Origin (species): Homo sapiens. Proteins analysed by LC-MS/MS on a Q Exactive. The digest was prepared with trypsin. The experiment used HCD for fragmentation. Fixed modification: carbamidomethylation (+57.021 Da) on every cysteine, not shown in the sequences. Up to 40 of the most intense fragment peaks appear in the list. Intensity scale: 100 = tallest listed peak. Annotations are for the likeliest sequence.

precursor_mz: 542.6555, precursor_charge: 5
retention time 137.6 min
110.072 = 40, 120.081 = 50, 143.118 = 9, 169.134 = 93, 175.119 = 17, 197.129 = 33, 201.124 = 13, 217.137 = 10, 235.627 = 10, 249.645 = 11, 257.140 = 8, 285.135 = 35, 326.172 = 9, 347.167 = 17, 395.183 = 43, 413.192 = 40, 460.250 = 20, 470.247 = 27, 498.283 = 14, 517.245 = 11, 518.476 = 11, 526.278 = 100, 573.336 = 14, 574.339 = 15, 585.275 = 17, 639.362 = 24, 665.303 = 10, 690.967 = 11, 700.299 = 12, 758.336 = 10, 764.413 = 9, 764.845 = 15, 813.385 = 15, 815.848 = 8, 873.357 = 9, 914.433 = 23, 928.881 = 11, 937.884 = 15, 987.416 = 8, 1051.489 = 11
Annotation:
* 175.119 = y1 +R
* 470.247 = y4 +GHT
* 235.627 = y4 2+
* 585.275 = y5 +D
* 700.299 = y6 +D
* 813.385 = y7 +L
* 914.433 = y8 +T
* 1051.489 = y9 +H
* 665.303 = y11 2+ +MF
* 758.336 = y13 2+ +GE
* 815.848 = y14 2+ +D
* 873.357 = y15 2+ +D
* 937.884 = y16 2+ +E
* 987.416 = y17 2+ +V
* 690.967 = y18 3+ +P
* 285.135 = b2 +HF
* 413.192 = b3 +Q
* 526.278 = b4 +I
* 639.362 = b5 +I
* 517.245 = y9-H2O 2+
* 928.881 = y16-H2O 2+
* 395.183 = b3-H2O
* 257.140 = a2
* 498.283 = a4
* 169.134 = int PV-CO
* 197.129 = int PV
* 326.172 = int PVE
* 110.072 = imm H
* 120.081 = imm F
Shortlist:
* HFQIIPVEDDGEMFHTLDDGHTR (prob. 99%)
Chemical formula: C118H173N33O39S
Calculated mass: 2708.2289 Da
Backbone bonds with an ion: 17 of 22
Source protein: Growth factor receptor-bound protein 14 (GRB14, Q14449)
Residues: 487-509
Order taken from the database: H1-F2, G11-E12, M13-F14, G20-T22